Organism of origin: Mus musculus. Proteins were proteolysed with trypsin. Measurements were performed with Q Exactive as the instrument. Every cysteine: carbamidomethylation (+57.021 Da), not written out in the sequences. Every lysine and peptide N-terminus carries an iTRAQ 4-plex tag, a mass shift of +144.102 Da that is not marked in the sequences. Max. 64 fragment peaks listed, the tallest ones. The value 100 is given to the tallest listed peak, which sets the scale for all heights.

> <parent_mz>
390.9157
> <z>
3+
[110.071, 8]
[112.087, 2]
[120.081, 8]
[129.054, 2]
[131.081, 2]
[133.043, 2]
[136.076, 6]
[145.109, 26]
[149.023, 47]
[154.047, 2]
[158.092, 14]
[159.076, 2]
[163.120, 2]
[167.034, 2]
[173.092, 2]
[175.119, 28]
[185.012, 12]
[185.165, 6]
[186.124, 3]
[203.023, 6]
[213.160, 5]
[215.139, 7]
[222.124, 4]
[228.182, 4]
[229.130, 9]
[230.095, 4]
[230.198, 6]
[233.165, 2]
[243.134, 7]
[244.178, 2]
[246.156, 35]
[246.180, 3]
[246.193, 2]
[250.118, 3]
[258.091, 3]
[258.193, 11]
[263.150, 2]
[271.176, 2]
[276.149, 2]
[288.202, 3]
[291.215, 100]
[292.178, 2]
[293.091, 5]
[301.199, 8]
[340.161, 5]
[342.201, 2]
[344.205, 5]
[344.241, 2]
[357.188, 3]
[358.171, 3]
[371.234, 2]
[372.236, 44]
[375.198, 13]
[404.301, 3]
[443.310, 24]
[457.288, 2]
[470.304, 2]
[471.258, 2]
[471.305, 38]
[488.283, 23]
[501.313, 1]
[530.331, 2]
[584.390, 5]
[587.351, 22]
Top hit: INVLVLEAR
Estimated probability: 99%
Other possibilities: none
Bond coverage: 8 of 8 | Protein match: Amine oxidase [flavin-containing] A (Maoa, Q64133) | Organism: Mus musculus | Neutral mass: 1169.725 Da | Order taken from the database: none
Ions assigned:
372.236,b2
471.305,b3
246.156,y2
175.119,y1
145.109,tag ion
443.310,a3
488.283,y4
587.351,y5
158.092,y1-NH3
375.198,y3
258.193,b1
229.130,y2-NH3
243.134,internal LE
215.139,internal LE-CO
185.165,internal VL-CO
230.198,a1
213.160,internal VL
584.390,b4
358.171,y3-NH3
357.188,y3-H2O
342.201,internal VLE
112.087,immonium R-NH3
344.241,a2
471.258,y4-NH3